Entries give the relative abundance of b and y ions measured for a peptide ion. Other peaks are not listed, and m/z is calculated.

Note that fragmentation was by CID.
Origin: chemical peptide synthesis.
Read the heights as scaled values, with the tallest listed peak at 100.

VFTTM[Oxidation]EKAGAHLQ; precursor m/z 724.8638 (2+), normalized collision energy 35
1. (247.1441, 6) b2
2. (260.1605, 6) y2
3. (348.1918, 5) b3
4. (397.2194, 10) y3
5. (427.2098, 6) b7^2
6. (449.2395, 5) b4
7. (462.7284, 5) b8^2
8. (468.2565, 8) y4
9. (500.7477, 3) y9^2
10. (525.2780, 14) y5
11. (526.7577, 2) b10^2
12. (551.2715, 19) y10^2
13. (595.2872, 46) b11^2
14. (596.2748, 30) b5
15. (601.7953, 63) y11^2
16. (651.8292, 100) b12^2
17. (675.3295, 19) y12^2
18. (853.4124, 16) b7
19. (924.4495, 10) b8
20. (981.4710, 5) b9
21. (1000.4880, 14) y9
22. (1052.5081, 11) b10
23. (1101.5358, 6) y10
24. (1189.5670, 19) b11
25. (1202.5834, 8) y11
26. (1302.6511, 14) b12

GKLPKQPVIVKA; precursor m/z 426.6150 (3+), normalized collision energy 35
1. (186.1237, 14) b2
2. (218.1499, 3) y2
3. (299.2078, 15) b3
4. (313.7154, 34) y6^2
5. (317.2183, 11) y3
6. (326.7107, 13) b6^2
7. (375.2371, 7) b7^2
8. (377.7447, 23) y7^2
9. (396.2605, 10) b4
10. (430.3024, 2) y4
11. (441.7922, 4) y8^2
12. (481.3133, 13) b9^2
13. (490.3186, 100) y9^2
14. (524.3555, 20) b5
15. (529.3708, 4) y5
16. (530.8475, 9) b10^2
17. (546.8606, 77) y10^2
18. (594.8950, 7) b11^2
19. (610.9081, 1) y11^2
20. (626.4236, 23) y6
21. (652.4141, 9) b6
22. (754.4822, 2) y7

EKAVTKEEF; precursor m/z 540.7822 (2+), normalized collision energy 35
1. (166.0863, 7) y1
2. (258.1448, 20) b2
3. (276.6368, 3) y4^2
4. (295.1288, 1) y2
5. (327.1607, 2) y5^2
6. (329.1819, 10) b3
7. (412.2134, 7) y7^2
8. (424.1714, 1) y3
9. (428.2504, 11) b4
10. (458.2427, 98) b8^2
11. (476.2609, 18) y8^2
12. (529.2980, 13) b5
13. (552.2664, 20) y4
14. (653.3141, 47) y5
15. (657.3930, 7) b6
16. (752.3825, 23) y6
17. (786.4356, 15) b7
18. (823.4196, 98) y7
19. (915.4782, 8) b8
20. (951.5146, 100) y8

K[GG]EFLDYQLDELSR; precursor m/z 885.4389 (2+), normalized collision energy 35
1. (262.1510, 4) y2
2. (372.1878, 23) b2
3. (375.2350, 14) y3
4. (504.2776, 38) y4
5. (519.2562, 33) b3
6. (519.7482, 5) b7^2
7. (569.7724, 1) y9^2
8. (619.3046, 46) y5
9. (632.3402, 36) b4
10. (633.8037, 2) b9^2
11. (699.8486, 1) y11^2
12. (732.3887, 50) y6
13. (747.3672, 48) b5
14. (860.4472, 46) y7
15. (910.4305, 22) b6
16. (1023.5106, 95) y8
17. (1038.4891, 21) b7
18. (1138.5375, 96) y9
19. (1151.5731, 23) b8
20. (1251.6216, 62) y10
21. (1266.6001, 20) b9
22. (1395.6427, 11) b10
23. (1398.6899, 100) y11
24. (1508.7268, 12) b11
25. (1527.7325, 8) y12
26. (1595.7588, 5) b12

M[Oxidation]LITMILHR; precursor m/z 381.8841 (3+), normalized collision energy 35
1. (156.5926, 10) y2^2
2. (175.1190, 5) y1
3. (213.1346, 5) y3^2
4. (261.1267, 19) b2
5. (269.6766, 7) y4^2
6. (312.1779, 14) y2
7. (335.1969, 10) y5^2
8. (374.2108, 7) b3
9. (385.7207, 5) y6^2
10. (425.2619, 33) y3
11. (442.2628, 100) y7^2
12. (475.2585, 5) b4
13. (485.2666, 2) b8^2
14. (498.8048, 29) y8^2
15. (538.3460, 10) y4
16. (606.2990, 5) b5
17. (719.3831, 2) b6